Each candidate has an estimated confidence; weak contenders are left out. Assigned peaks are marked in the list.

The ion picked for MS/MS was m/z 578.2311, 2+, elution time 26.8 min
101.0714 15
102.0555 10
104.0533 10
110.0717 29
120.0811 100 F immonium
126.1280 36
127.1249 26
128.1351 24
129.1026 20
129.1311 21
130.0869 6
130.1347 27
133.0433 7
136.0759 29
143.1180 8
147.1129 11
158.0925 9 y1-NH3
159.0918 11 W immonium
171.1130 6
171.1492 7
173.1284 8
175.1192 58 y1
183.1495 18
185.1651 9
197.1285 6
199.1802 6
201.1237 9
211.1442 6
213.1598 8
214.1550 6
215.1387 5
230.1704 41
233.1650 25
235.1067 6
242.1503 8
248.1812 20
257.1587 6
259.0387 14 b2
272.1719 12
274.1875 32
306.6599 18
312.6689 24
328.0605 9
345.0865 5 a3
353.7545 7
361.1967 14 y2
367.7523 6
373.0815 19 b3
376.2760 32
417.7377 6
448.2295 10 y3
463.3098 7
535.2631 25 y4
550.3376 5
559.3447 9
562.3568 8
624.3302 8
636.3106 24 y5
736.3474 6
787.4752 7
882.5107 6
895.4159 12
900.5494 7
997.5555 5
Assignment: C(pyrocam)DNFTSSWR
Confidence in the match: 75%
Other possibilities: none
Precursor neutral mass: 1154.448 Da

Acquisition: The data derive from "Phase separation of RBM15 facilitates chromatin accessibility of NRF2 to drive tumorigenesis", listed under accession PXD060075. This one is from Homo sapiens. Sample details: extract: immunoprecipitate, in-gel digest. Digestion was done with trypsin. Run on Q Exactive, fragmented with HCD.